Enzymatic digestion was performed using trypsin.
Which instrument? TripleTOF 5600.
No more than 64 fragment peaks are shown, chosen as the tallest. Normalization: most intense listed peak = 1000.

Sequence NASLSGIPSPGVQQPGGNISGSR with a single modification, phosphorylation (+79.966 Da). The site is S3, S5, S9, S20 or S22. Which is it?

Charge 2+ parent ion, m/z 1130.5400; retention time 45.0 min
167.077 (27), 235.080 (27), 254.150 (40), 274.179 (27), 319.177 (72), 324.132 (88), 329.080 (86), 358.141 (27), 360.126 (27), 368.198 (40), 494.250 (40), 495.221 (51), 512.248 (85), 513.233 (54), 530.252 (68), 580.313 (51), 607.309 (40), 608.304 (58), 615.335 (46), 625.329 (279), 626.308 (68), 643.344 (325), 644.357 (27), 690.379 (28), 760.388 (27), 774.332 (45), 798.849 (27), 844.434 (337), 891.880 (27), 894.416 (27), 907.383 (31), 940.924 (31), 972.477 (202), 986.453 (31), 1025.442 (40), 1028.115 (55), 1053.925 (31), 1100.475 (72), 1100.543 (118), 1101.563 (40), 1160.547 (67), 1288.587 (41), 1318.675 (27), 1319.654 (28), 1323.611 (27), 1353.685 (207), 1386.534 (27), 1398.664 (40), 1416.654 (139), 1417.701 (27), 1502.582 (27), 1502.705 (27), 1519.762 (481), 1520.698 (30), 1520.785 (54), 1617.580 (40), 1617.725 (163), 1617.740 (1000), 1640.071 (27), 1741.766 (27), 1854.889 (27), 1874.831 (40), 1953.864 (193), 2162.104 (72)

It is on S9, making the peptide NASLSGIPS(+79.97)PGVQQPGGNISGSR. The site that agrees with b6 at 530.252, b7 at 643.344 and y16 at 1617.740 is S9 and not S5. Modification at S9 explains b6 at 530.252, b7 at 643.344 and y16 at 1617.740; modification at S3 does not. When tested against y9 at 844.434, y10 at 972.477 and y14 at 1353.685, the placement at S9 holds and the placement at S20 does not.

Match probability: 99%
Assigned peaks: y3 319.177; y9 844.434; y10 972.477; y11 1100.543; y14 1353.685; y15 1520.698; y16 1617.740; y18^2+ 894.416; b6 530.252; b7 643.344; b9 907.383; b12 1160.547; b13 1288.587; b14 1416.654; b18 1741.766; b19 1854.889; y16-H3PO4 1519.762; y16-H3PO4^2+ 760.388; b4-H2O 368.198; b6-H2O 512.248; b6-NH3 513.233; b7-H2O 625.329; b7-NH3 626.308; b10-H2O 986.453; b14-H3PO4 1318.675; b14-H2O 1398.664; PGV internal 254.150